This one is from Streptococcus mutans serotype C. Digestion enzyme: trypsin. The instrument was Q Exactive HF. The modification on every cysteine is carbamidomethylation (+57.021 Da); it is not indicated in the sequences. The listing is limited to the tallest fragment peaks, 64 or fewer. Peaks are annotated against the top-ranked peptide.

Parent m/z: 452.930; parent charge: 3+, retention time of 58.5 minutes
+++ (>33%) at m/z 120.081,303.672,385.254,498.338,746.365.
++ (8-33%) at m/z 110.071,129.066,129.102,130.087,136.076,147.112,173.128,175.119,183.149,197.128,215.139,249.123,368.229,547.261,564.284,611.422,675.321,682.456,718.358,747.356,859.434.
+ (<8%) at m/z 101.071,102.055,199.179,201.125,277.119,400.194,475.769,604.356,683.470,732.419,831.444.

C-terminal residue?
R, arginine.

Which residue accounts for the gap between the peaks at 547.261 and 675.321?
The peaks are 128.060 apart, matching glutamine (Q) with residue mass 128.059.

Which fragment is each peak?
Imm-Q	101.071
Imm-E	102.055
Imm-F	120.081
y1	175.119
int. EF-28	249.123
int. EF	277.119
y3-17	368.229
y3	385.254
b3	400.194
y4	498.338
b4	547.261
y5	611.422
b5	675.321
y6	682.456
a6	718.358
b6	746.365
a7	831.444
b7	859.434

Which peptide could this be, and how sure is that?
NREFQAILPIR (99%)

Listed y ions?
y1, y3, y4, y5 and y6.

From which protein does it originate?
DNA gyrase subunit B (gyrB, A0AAX1K3A2), residues 448 to 458.